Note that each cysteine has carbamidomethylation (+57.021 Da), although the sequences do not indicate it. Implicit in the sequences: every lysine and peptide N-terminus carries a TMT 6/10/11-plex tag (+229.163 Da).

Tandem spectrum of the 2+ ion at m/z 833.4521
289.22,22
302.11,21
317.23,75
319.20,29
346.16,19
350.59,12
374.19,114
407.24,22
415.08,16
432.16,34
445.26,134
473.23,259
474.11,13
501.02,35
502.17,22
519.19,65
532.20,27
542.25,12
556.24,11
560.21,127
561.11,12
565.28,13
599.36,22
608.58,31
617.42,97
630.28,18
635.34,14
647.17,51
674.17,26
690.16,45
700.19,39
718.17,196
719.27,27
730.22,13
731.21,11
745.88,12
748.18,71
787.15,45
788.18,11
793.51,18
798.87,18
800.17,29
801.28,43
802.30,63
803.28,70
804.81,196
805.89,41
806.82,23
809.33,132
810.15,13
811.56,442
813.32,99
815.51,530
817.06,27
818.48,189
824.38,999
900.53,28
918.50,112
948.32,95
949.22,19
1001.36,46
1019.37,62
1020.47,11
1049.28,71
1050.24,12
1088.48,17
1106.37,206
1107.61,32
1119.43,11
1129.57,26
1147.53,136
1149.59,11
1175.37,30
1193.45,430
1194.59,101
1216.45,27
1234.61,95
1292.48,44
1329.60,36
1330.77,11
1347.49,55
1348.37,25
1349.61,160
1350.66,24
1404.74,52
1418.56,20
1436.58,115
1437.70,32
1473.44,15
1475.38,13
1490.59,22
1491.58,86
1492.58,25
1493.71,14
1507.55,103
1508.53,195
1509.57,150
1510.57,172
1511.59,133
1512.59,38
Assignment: SGVSGTLSTQSLGSR [firm, 99%]
Monoisotopic mass: 1664.8896 Da | Precursor mass error: +0.0 ppm | Intensity explained: 56% | Cleavages seen: 13 of 14 | Protein: Protein Aster-A (Gramd1a, Q8VEF1) | Species: Mus musculus | Order not shown by the fragments: L7-S8
Annotated peaks: 289.22 (a1), 302.11 (y3-NH3), 317.23 (b1), 319.20 (y3), 374.19 (b2), 432.16 (y4), 445.26 (a3), 473.23 (b3), 474.11 (b3 isotope), 519.19 (y5), 532.20 (a4), 560.21 (b4), 561.11 (b4 isotope), 599.36 (b5-H2O), 617.42 (b5), 647.17 (y6), 700.19 (b6-H2O), 718.17 (b6), 719.27 (b6 isotope), 748.18 (y7), 813.32 (b7-H2O), 824.38 (precursor-H2O^2+), 900.53 (b8-H2O), 918.50 (b8), 948.32 (y9), 949.22 (y9 isotope), 1001.36 (b9-H2O), 1019.37 (b9), 1020.47 (b9 isotope), 1106.37 (y11), 1129.57 (b10-H2O), 1147.53 (b10), 1193.45 (y12), 1194.59 (y12 isotope), 1216.45 (b11-H2O), 1234.61 (b11), 1292.48 (y13), 1329.60 (b12-H2O), 1347.49 (b12), 1348.37 (b12 isotope), 1349.61 (y14), 1350.66 (y14 isotope), 1404.74 (b13), 1491.58 (b14), 1492.58 (b14 isotope)

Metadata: organism=Mus musculus. The peptides come from proteins digested with trypsin. Precursor fragmentation: CID. Expect fragment mass errors of up to 0.5 m/z.